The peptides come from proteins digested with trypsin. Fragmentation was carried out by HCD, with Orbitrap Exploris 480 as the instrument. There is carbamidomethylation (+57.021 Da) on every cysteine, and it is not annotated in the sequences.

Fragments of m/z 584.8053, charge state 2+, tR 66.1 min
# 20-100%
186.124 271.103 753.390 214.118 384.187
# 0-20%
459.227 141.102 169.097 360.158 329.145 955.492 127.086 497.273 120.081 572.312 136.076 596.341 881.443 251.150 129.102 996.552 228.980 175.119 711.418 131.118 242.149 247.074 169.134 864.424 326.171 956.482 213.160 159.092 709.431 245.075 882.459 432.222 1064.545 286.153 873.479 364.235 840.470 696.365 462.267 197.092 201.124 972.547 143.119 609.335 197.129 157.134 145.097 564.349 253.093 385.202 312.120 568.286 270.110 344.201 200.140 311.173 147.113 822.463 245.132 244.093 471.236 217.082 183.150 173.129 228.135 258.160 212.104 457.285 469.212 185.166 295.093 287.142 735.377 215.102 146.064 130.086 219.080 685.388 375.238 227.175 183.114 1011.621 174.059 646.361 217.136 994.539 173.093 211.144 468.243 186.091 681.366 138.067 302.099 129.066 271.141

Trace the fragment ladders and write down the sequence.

Precursor record: m/z 584.8053 | charge 2+ | neutral mass 1167.596 Da.

y-ion ladder, read starting at the C-terminus, from H2O plus a proton (19.018):
y2 271.103: +252.085 = a mass that would fit D + H
y3 384.187: +113.084 = L/I
y4 497.273: +113.086 = L/I
y5 596.341: +99.068 = V
y6 709.431: +113.090 = L/I
y7 840.470: +131.039 = M
y8 955.492: +115.022 = D
What is left from the last y ion to MH+: 213.11 = a mass that would fit G + R, or N + V

The b series goes from the N-terminus, and its starting value is a proton (1.007):
b2 214.118: +213.111 = a mass that would fit G + R, or N + V
b3 329.145: +115.027 = D

What the steps support is (213.111 Da)DMLVLL(252.085 Da); they leave the rest open. L = Leu or Ile.

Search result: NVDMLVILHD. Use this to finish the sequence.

NV weighs 213.111, for the gap of 213.111.
HD weighs 252.086, for the gap of 252.085.
Whole peptide: calculated 1167.596 Da, measured 1167.596.

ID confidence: very high, 99%
Fragment matches:
186.12 a2
197.09 b2-NH3
214.12 b2
253.09 y2-H2O
271.10 y2
312.12 b3-NH3
329.15 b3
344.20 int. MLV
360.16 int. DML
364.24 int. ILH
384.19 y3
457.29 int. MLVI
459.23 int. VDML
497.27 y4
596.34 y5
709.43 y6
840.47 y7
955.49 y8